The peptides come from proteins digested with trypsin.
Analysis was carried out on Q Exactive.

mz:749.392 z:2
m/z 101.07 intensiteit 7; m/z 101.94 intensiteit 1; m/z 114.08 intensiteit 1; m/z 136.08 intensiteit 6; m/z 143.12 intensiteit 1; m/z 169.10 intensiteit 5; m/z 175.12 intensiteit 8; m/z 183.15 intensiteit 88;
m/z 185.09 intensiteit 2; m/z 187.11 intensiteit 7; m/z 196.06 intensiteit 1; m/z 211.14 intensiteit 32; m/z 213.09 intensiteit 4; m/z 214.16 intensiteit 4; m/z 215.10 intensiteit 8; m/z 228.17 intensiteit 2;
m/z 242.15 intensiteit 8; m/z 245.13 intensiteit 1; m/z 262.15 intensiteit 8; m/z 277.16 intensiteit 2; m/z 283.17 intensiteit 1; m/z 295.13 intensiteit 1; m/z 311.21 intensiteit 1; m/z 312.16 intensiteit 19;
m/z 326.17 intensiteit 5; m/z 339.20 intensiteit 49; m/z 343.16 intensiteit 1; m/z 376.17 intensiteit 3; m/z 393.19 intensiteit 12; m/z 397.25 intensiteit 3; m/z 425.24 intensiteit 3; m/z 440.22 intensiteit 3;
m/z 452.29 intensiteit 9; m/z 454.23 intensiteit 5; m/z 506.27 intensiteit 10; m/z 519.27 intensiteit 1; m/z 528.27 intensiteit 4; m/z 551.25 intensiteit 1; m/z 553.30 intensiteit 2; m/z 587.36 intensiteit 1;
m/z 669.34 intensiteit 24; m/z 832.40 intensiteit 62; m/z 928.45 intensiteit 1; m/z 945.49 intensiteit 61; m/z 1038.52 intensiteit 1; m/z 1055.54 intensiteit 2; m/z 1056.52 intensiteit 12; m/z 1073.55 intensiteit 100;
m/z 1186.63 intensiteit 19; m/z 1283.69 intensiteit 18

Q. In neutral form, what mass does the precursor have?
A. 1496.769 Da, which is the difference m/z − 1.00728 multiplied by 2.

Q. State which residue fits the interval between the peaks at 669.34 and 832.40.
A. The step is 163.06; tyrosine (Y) has residue mass 163.06 and matches it.

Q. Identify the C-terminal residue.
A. That is arginine (R).

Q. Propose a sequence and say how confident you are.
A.
1) VDPIQLYYLMSR, probability 0.99

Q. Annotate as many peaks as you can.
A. 101.07 immonium Q | 136.08 immonium Y | 175.12 y1 | 183.15 int. PI-CO | 185.09 int. DP-CO | 187.11 a2 | 211.14 int. PI | 213.09 int. DP | 214.16 int. IQ-CO | 215.10 b2 | 242.15 int. IQ | 245.13 y2-NH3 | 262.15 y2 | 277.16 int. LY | 312.16 b3 | 326.17 int. DPI | 339.20 int. PIQ | 376.17 y3-NH3 | 393.19 y3 | 397.25 a4 | 425.24 b4 | 440.22 int. LYY | 452.29 int. PIQL | 454.23 int. DPIQ | 506.27 y4 | 528.27 y8-H2O++ | 553.30 b5 | 669.34 y5 | 832.40 y6 | 945.49 y7 | 1055.54 y8-H2O | 1056.52 y8-NH3 | 1073.55 y8 | 1186.63 y9 | 1283.69 y10